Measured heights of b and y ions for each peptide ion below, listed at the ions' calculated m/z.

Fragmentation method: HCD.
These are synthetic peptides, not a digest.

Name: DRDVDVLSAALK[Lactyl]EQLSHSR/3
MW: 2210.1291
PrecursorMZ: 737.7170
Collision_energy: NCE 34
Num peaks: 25
175.1190 52 y1
262.1510 15 y2
399.2099 17 y3
450.7247 17 b8++
486.2419 54 y4
486.2433 54 b9++
521.7618 16 b10++
528.7753 13 y8++
585.3173 12 y9++
599.3260 29 y5
601.2576 39 b5
700.3260 58 b6
727.3846 46 y6
813.4101 31 b7
856.4272 100 y7
900.4421 9 b8
971.4792 24 b9
1042.5164 59 b10
1056.5432 81 y8
1155.6005 45 b11
1169.6273 48 y9
1240.6644 26 y10
1311.7015 8 y11
1355.7166 9 b12
1398.7335 12 y12

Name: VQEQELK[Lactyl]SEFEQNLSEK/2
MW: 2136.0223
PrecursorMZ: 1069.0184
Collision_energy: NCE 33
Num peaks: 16
147.1128 9 y1
228.1343 65 b2
357.1768 23 b3
363.1874 50 y3
476.2715 21 y4
485.2354 13 b4
590.3144 31 y5
614.2780 23 b5
718.3730 25 y6
847.4156 34 y7
994.4840 34 y8
1123.5266 25 y9
1210.5586 100 y10
1410.6747 53 y11
1523.7588 26 y12
1652.8014 10 y13

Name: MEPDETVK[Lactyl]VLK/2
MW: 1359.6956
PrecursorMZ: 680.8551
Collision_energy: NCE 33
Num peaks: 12
147.1128 23 y1
260.1969 15 y2
261.0904 29 b2
359.2653 12 y3
550.8135 100 y9++
559.3813 28 y4
658.4498 19 y5
759.4974 31 y6
888.5400 44 y7
1003.5670 62 y8
1100.6198 85 y9
1229.6624 2 y10

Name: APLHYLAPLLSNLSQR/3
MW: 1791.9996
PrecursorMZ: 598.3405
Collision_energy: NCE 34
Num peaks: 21
169.0972 7 b2
175.1190 61 y1
282.1812 5 b3
303.1775 8 y2
348.1974 7 b6++
383.7159 4 b7++
390.2096 39 y3
419.2401 7 b4
432.2423 19 b8++
503.2936 21 y4
582.3035 8 b5
617.3365 34 y5
695.3875 43 b6
704.3686 100 y6
766.4246 64 b7
817.4526 43 y7
863.4774 4 b8
930.5367 14 y8
976.5615 39 b9
1027.5895 5 y9
1089.6455 6 b10

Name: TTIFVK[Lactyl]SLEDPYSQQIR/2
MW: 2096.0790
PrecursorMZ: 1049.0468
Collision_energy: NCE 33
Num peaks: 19
175.1190 14 y1
203.1026 6 b2
288.2030 5 y2
316.1867 13 b3
416.2616 5 y3
463.2551 9 b4
544.3202 8 y4
562.3235 2 b5
631.3522 7 y5
794.4155 2 y6
891.4570 100 y14++
891.4683 100 y7
1006.4952 14 y8
1135.5378 19 y9
1248.6219 12 y10
1335.6539 40 y11
1535.7700 26 y12
1634.8384 5 y13
1781.9069 4 y14

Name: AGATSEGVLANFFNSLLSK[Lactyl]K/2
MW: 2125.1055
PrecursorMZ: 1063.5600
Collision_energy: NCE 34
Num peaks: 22
129.0659 15 b2
147.1128 19 y1
200.1030 29 b3
301.1506 30 b4
347.2289 69 y2
434.2609 100 y3
517.2253 6 b6
547.3450 71 y4
574.2467 19 b7
660.4291 33 y5
673.3151 21 b8
747.4611 38 y6
786.3992 13 b9
861.5040 49 y7
1008.5724 48 y8
1155.6409 39 y9
1269.6837 67 y10
1340.7208 93 y11
1453.8049 90 y12
1552.8734 7 y13
1609.8948 38 y14
1738.9374 8 y15

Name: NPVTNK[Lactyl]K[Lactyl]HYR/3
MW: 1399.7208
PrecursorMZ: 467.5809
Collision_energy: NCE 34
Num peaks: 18
175.1190 39 y1
212.1030 7 b2
238.1242 9 y3++
311.1714 6 b3
338.1823 76 y2
412.2191 7 b4
438.2403 53 y5++
475.2412 84 y3
495.2618 66 y6++
545.7856 92 y7++
595.3198 100 y8++
643.8462 4 y9++
675.3573 56 y4
726.3781 2 b6
875.4734 28 y5
989.5163 25 y6
1090.5640 18 y7
1189.6324 1 y8

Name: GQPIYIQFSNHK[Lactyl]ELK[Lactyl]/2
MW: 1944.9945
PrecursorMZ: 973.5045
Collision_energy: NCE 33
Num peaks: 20
110.0706 18 imm H
186.0873 100 b2
283.1401 44 b3
396.2242 25 b4
461.2606 15 y3
559.2875 25 b5
637.8224 8 y9++
661.3767 30 y4
775.8961 12 y11++
798.4356 37 y5
832.4381 9 y12++
880.9645 50 y13++
912.4785 21 y6
999.5106 57 y7
1146.5790 79 y8
1274.6376 81 y9
1387.7216 79 y10
1550.7849 76 y11
1663.8690 12 y12
1760.9218 26 y13

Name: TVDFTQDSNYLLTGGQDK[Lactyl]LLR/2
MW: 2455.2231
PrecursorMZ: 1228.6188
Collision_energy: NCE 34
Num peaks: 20
175.1190 26 y1
201.1234 16 b2
288.2030 13 y2
316.1503 32 b3
401.2871 7 y3
463.2187 7 b4
564.2664 4 b5
601.4032 29 y4
716.4301 9 y5
901.5101 16 y7
958.5316 63 y8
1059.5793 100 y9
1171.4902 7 b10
1172.6633 79 y10
1285.7474 54 y11
1448.8108 26 y12
1562.8536 13 y13
1649.8857 26 y14
1764.9126 16 y15
1892.9712 8 y16

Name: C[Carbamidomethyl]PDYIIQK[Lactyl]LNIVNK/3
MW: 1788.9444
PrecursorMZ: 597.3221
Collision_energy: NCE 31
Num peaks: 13
147.1128 29 y1
261.1557 100 y2
294.1792 1 y5++
350.7213 4 y6++
360.2242 57 y3
450.7793 5 y7++
473.3082 26 y4
514.8086 6 y8++
587.3511 74 y5
700.4352 85 y6
900.5513 51 y7
1028.6099 16 y8
1141.6940 1 y9

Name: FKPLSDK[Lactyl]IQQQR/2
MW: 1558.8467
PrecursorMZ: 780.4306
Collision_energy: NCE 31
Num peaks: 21
175.1190 24 y1
276.1707 35 b2
303.1775 5 y2
373.2234 2 b3
431.2361 27 y3
436.7511 2 y6++
486.3075 2 b4
494.2645 1 y7++
559.2947 25 y4
594.3226 1 y9++
629.3455 1 b10++
642.8489 100 y10++
672.3787 13 y5
706.8964 12 y11++
872.4948 10 y6
987.5218 16 y7
1001.5666 6 b8
1074.5538 43 y8
1187.6378 6 y9
1284.6907 88 y10
1385.7423 1 b11

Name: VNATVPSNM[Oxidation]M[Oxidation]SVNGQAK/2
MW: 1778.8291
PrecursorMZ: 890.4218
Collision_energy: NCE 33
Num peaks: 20
147.1128 4 y1
214.1186 50 b2
218.1499 7 y2
285.1557 31 b3
346.2085 3 y3
386.2034 29 b4
403.2299 10 y4
485.2718 6 b5
517.2729 18 y5
599.7632 3 y11++
616.3413 8 y6
648.2896 51 y12++
697.8238 3 y13++
703.3734 13 y7
850.4088 6 y8
997.4442 4 y9
1111.4871 3 y10
1198.5190 7 y11
1295.5719 100 y12
1394.6403 3 y13

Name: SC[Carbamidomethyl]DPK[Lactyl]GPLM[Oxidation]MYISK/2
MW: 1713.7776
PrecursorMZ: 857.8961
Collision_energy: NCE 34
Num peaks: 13
147.1128 100 y1
234.1448 20 y2
347.2289 7 y3
510.2922 9 y4
628.3249 6 y10++
660.2657 23 b5
676.8513 23 y11++
717.2872 4 b6
788.3681 11 y6
998.5049 20 y8
1055.5264 44 y9
1255.6425 24 y10
1352.6953 15 y11

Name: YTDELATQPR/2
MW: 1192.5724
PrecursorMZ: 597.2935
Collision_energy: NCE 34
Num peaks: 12
175.1190 33 y1
265.1183 18 b2
272.1717 31 y2
380.1452 9 b3
400.2303 11 y3
501.2780 35 y4
509.1878 9 b4
572.3151 82 y5
685.3992 57 y6
814.4418 37 y7
929.4687 100 y8
1030.5164 32 y9